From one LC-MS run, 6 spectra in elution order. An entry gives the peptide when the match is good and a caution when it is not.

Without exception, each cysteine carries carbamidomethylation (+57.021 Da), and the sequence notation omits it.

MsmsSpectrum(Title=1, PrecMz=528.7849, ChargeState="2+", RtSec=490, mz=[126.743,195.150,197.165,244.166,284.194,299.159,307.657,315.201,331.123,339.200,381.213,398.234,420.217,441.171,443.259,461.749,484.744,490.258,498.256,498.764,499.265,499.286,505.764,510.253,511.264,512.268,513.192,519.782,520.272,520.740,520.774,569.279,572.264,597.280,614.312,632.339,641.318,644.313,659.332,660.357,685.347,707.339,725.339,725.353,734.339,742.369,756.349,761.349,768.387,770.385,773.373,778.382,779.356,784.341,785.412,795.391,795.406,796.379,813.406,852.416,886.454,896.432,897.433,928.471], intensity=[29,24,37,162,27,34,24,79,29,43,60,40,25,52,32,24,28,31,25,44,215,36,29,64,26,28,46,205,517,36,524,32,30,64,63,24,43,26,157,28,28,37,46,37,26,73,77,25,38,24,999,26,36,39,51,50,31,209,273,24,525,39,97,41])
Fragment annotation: {"244.166": "y2", "315.201": "y3", "443.259": "y4", "659.332": "y6", "773.373": "y7", "886.454": "y8", "284.194": "b2", "398.234": "b3", "614.312": "b5", "307.657": "b5²⁺", "742.369": "b6", "813.406": "b7", "641.318": "y6-H2O", "756.349": "y7-NH3", "381.213": "b3-NH3", "510.253": "b4-NH3", "597.280": "b5-NH3", "725.339": "b6-NH3", "795.391": "b7-H2O", "796.379": "b7-NH3", "785.412": "a7", "519.782": "parent-H2O²⁺", "520.272": "parent-NH3²⁺", "331.123": "NES internal", "520.774": "parent-NH3²⁺ 13C"}
Assignment: [+42.0106]-KLNESQAPK
Probability correct: 0.90
Competing matches: none
Elemental formula: C45H77N13O16
Theoretical neutral mass: 1055.5611 Da
Intensity explained: 75%
Backbone bonds with an ion: 6 of 8

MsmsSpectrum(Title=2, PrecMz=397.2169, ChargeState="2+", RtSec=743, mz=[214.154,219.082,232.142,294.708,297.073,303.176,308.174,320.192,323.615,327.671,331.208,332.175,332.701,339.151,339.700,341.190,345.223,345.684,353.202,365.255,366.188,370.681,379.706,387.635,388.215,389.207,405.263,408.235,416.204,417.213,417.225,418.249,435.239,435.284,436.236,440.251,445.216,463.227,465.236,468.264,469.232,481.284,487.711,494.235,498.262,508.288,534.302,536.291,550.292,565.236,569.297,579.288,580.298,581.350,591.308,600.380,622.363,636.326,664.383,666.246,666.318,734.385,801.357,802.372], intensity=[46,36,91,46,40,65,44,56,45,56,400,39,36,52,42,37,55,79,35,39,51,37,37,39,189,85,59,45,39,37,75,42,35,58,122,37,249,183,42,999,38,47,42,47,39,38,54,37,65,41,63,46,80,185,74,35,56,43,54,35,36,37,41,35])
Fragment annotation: nothing assigned
Assignment: unknown

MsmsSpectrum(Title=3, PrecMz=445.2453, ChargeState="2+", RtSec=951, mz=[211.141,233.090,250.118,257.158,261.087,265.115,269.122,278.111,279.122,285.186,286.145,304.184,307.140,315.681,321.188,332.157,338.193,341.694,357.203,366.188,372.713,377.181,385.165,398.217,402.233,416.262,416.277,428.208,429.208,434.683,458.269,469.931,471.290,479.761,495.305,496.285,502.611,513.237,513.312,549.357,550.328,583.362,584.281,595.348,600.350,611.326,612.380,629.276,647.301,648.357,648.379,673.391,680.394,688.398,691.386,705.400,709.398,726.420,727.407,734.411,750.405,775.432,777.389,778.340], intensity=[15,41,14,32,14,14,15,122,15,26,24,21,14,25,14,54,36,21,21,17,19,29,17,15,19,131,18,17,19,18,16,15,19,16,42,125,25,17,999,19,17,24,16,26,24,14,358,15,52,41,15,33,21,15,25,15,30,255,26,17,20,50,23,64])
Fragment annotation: {"416.262": "y3", "513.312": "y4", "257.158": "y4²⁺", "612.380": "y5", "726.420": "y6", "278.111": "b2", "377.181": "b3", "286.145": "y2-NH3", "496.285": "y4-NH3", "595.348": "y5-NH3", "709.398": "y6-NH3", "261.087": "b2-NH3", "250.118": "a2"}
Assignment: YNVPLNR[+14.0157]
Probability correct: 0.85
Competing matches: none
Elemental formula: C40H64N12O11
Theoretical neutral mass: 888.4818 Da
Intensity explained: 64%
Backbone bonds with an ion: 4 of 6

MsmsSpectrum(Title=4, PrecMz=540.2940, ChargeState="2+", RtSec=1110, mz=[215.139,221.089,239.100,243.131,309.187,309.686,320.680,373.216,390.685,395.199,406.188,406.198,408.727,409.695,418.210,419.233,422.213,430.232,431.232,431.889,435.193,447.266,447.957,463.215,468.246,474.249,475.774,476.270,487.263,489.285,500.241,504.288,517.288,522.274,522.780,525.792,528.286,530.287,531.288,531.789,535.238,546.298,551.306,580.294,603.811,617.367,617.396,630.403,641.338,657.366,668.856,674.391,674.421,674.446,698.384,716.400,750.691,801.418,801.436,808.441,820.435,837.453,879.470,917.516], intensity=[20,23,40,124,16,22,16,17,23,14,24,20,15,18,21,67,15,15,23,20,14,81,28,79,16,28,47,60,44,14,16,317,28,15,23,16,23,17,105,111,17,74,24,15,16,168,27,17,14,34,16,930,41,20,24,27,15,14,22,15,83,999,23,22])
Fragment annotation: {"447.266": "y4", "504.288": "y5", "617.367": "y6", "309.187": "y6²⁺", "674.391": "y7", "837.453": "y8", "419.233": "y8²⁺", "475.774": "y9²⁺", "243.131": "b2", "406.198": "b3", "463.215": "b4", "373.216": "y3-NH3", "430.232": "y4-NH3", "487.263": "y5-NH3", "657.366": "y7-NH3", "820.435": "y8-NH3", "215.139": "a2", "531.288": "parent-H2O²⁺", "531.789": "parent-NH3²⁺", "221.089": "YG internal"}
Assignment: [+42.0106]-SLYGLGGSKR
Probability correct: 0.85
Competing matches: none
Elemental formula: C47H78N14O15
Theoretical neutral mass: 1078.5771 Da
Intensity explained: 77%
Backbone bonds with an ion: 6 of 9

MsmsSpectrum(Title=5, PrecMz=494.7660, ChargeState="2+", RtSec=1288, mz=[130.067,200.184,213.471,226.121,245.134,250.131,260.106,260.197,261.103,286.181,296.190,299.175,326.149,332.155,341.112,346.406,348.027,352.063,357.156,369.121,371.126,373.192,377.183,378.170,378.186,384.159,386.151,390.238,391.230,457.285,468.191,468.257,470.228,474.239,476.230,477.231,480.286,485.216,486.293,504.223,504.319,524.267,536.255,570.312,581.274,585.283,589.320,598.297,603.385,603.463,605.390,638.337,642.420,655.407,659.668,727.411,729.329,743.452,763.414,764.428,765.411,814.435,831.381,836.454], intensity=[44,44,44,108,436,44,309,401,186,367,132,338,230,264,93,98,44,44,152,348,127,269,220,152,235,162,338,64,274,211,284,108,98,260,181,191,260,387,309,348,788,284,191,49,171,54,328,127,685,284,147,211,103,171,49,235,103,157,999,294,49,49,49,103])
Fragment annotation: {"260.197": "y2", "391.230": "y3", "504.319": "y4", "603.385": "y5", "763.414": "y6", "226.121": "b2", "386.151": "b3", "485.216": "b4", "598.297": "b5", "729.329": "b6", "369.121": "b3-NH3", "468.191": "b4-NH3", "581.274": "b5-NH3"}
Assignment: [+26.0157]-QACVLMIK
Probability correct: 0.85
Competing matches: none
Theoretical neutral mass: 987.5245 Da
Intensity explained: 36%
Backbone bonds with an ion: 5 of 7

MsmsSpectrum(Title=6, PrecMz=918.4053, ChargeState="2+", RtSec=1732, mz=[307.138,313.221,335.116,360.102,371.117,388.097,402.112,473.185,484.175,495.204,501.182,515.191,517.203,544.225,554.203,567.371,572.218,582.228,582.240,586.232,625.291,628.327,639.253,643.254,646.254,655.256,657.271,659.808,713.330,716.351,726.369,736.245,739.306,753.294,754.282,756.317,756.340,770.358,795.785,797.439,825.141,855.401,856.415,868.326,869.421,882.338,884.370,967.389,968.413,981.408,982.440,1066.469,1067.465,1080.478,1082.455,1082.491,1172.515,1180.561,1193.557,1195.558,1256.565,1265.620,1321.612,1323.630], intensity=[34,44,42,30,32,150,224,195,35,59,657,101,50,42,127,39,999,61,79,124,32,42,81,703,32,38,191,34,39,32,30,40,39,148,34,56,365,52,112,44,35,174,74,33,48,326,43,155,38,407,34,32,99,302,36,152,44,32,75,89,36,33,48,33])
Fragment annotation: {"307.138": "y2", "495.204": "y4", "582.240": "y5", "639.253": "y6", "753.294": "y7", "868.326": "y8", "981.408": "y9", "1080.478": "y10", "1193.557": "y11", "643.254": "b6", "756.340": "b7", "855.401": "b8"}
Assignment: [+26.0157]-DDDTAVLVIDNGSGMCK
Probability correct: 0.60
Competing matches: [+26.0157]-DDDTVALVIDNGSGMCK 0.25

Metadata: The sample under study is from Homo sapiens. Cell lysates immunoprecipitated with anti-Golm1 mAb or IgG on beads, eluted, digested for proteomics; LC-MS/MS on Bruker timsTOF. Conditions of this sample: strain: HIEC-6; treatment: anti-Golm1 (GP73) antibody pull-down; extract: immunoprecipitation. The enzyme used for digestion was trypsin. The peptides were measured on Bruker Daltonics timsTOF series.